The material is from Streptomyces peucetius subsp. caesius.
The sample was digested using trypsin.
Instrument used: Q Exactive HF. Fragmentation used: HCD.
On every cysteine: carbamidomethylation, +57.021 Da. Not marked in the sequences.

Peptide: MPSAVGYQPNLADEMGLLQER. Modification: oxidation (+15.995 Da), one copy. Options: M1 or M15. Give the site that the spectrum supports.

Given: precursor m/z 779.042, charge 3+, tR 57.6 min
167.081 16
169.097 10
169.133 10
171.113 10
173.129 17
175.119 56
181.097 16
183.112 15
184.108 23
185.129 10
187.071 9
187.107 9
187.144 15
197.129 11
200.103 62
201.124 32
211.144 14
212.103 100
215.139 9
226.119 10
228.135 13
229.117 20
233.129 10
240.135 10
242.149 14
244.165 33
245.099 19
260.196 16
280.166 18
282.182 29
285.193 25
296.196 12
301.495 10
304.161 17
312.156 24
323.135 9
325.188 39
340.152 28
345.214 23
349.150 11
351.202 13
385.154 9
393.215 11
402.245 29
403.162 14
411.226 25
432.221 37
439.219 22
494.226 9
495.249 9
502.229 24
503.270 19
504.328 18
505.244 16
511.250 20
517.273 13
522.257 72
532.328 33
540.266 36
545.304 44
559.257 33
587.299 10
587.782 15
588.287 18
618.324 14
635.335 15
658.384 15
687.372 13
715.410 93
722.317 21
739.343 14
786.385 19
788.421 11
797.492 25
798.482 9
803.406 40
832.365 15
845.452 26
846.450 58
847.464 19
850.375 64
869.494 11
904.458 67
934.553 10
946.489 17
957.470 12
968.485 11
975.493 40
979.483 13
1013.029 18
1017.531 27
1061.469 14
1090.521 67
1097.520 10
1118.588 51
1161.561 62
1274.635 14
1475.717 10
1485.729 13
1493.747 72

The position is M1, as in M(ox)PSAVGYQPNLADEMGLLQER. When tested against b_8 at 850.375, y_9 at 1090.521 and y_10 at 1161.561, the placement at M1 holds and the placement at M15 does not.

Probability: 0.99
Fragment annotation: 175.119 (y_1) | 304.161 (y_2) | 432.221 (y_3) | 545.304 (y_4) | 658.384 (y_5) | 715.410 (y_6) | 846.450 (y_7) | 975.493 (y_8) | 1090.521 (y_9) | 1161.561 (y_10) | 1274.635 (y_11) | 1485.729 (y_13) | 245.099 (b_2) | 403.162 (b_4) | 502.229 (b_5) | 559.257 (b_6) | 722.317 (b_7) | 850.375 (b_8) | 1061.469 (b_10) | 957.470 (y_8-H2O) | 181.097 (b_2-CH4SO) | 385.154 (b_4-H2O) | 832.365 (b_8-H2O) | 228.135 (AVG internal) | 325.188 (PNL internal) | 349.150 (GYQ internal) | 511.250 (PNLAD internal)